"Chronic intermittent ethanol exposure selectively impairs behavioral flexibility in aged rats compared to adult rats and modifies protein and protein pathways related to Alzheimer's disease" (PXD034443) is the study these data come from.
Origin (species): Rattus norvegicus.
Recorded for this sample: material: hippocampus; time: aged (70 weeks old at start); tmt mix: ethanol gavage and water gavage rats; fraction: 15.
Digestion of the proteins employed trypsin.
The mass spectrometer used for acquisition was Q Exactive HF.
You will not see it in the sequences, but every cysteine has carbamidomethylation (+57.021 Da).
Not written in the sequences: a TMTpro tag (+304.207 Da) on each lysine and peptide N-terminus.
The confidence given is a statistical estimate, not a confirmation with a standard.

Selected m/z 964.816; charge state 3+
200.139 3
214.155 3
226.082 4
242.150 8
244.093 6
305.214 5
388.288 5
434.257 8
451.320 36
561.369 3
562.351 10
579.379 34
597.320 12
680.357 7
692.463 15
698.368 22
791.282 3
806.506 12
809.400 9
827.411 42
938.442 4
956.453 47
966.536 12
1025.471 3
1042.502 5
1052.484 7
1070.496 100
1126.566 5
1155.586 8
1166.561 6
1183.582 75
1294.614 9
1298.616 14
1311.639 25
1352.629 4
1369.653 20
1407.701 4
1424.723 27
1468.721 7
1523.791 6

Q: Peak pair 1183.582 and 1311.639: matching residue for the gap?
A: Gap 128.057: glutamine (Q), residue mass 128.059.

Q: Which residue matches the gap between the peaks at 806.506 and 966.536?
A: Gap of 160.030 observed, consistent with residue mass 160.031 for cysteine (C) with carbamidomethylation.

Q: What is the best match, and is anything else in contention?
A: EYTEENIQLVADGCCNLQK (0.99)

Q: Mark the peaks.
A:
- IQ-CO internal, 214.155
- EN-H2O internal, 226.082
- IQ internal, 242.150
- EN internal, 244.093
- cleaved tag, 305.214
- b1, 434.257
- y1, 451.320
- y2-H2O, 561.369
- y2-NH3, 562.351
- y2, 579.379
- b2, 597.320
- b3-H2O, 680.357
- y3, 692.463
- b3, 698.368
- y4, 806.506
- b4-H2O, 809.400
- b4, 827.411
- b5-H2O, 938.442
- b5, 956.453
- y5, 966.536
- a6, 1042.502
- b6-H2O, 1052.484
- b6, 1070.496
- y6, 1126.566
- a7, 1155.586
- b7-NH3, 1166.561
- b7, 1183.582
- b8-NH3, 1294.614
- y8, 1298.616
- b8, 1311.639
- y9-NH3, 1352.629
- y9, 1369.653
- b9-NH3, 1407.701
- b9, 1424.723
- y10, 1468.721
- b10, 1523.791